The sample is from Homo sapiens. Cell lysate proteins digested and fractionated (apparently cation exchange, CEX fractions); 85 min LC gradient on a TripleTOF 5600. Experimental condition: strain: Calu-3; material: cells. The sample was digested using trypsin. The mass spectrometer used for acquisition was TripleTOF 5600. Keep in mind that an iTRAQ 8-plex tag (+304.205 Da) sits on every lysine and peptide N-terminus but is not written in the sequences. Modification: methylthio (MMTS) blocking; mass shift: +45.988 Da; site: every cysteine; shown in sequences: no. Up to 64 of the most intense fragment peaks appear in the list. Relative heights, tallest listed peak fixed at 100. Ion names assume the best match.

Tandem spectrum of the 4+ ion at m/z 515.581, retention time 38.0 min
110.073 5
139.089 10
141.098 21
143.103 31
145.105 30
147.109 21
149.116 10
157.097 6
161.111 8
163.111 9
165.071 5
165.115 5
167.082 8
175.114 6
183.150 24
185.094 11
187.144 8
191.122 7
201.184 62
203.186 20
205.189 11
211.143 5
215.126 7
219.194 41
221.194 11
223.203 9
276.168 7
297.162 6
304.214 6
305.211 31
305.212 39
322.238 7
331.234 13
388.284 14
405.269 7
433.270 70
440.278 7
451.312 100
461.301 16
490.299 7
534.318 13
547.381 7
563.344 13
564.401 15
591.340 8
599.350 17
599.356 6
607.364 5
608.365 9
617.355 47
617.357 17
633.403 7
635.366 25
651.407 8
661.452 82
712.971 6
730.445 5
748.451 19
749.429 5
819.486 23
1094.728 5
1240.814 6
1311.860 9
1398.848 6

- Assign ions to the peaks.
  int(PI-CO) 183.150, int(PI) 211.143, tag ion 305.212, y3++ 331.234, a1+ 405.269, b1+ 433.270, y1+ 451.312, b2+ 534.318, y4++ 547.381, y2+ 564.401, a3+ 607.364, b3-H2O+ 617.355, b3+ 635.366, int(AFK) 651.407, y3+ 661.452, y7++ 712.971, b4-H2O+ 730.445, b4+ 748.451, b5+ 819.486, y5+ 1240.814, y6+ 1311.860, b7+ 1398.848

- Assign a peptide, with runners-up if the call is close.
  QTTLAFKPIK
Reliability: very strong
Other possibilities: none found

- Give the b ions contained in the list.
  b1, b2, b3, b4, b5 and b7.

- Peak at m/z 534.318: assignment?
  m/z 534.318 is b2+: the first 2 residues (QT), charge 1+.